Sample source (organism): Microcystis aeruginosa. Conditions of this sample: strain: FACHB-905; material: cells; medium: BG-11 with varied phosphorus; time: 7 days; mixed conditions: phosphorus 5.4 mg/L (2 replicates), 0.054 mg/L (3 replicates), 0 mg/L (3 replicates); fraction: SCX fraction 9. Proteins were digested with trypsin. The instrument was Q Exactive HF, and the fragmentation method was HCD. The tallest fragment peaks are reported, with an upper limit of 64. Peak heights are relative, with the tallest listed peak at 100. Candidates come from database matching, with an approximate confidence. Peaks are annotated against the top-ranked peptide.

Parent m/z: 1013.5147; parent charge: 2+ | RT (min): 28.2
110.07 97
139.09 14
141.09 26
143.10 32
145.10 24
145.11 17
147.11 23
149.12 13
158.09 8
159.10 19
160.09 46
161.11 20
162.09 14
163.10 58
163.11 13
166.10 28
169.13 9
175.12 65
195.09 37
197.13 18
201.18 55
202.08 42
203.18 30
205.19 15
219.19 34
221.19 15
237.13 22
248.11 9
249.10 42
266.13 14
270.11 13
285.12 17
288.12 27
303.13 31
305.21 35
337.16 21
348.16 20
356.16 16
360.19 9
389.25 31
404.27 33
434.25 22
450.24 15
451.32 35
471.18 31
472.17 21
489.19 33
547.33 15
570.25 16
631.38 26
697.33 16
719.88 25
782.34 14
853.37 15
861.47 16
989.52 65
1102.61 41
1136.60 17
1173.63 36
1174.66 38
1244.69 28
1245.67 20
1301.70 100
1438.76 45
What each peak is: 110.07 is immonium H, 158.09 is y1-NH3, 175.12 is y1, 195.09 is internal HG, 202.08 is b2, 237.13 is internal VH, 266.13 is internal HGA, 270.11 is internal TAD-H2O, 285.12 is b3-H2O, 288.12 is internal TAD, 303.13 is b3, 337.16 is internal HGAA, 356.16 is b4-H2O, 389.25 is y3, 471.18 is b5-H2O, 472.17 is b5-NH3, 489.19 is b5, 570.25 is b6-H2O, 631.38 is y5, 719.88 is y14 2+, 782.34 is b8, 853.37 is b9, 861.47 is y7, 989.52 is y9, 1102.61 is y10, 1173.63 is y11, 1244.69 is y12, 1301.70 is y13, 1438.76 is y14
Match: SNTADVHGAALGATEIELTR
Probability: 0.99
Formula: C84H140N26O32
Share of listed intensity explained: 53%
Taxon: Microcystis aeruginosa
Neutral mass: 2025.015 Da
Residues the ladder does not order: S1-N2, A4-D5, G12-A13, T14-E15, I16-E17, L18-T19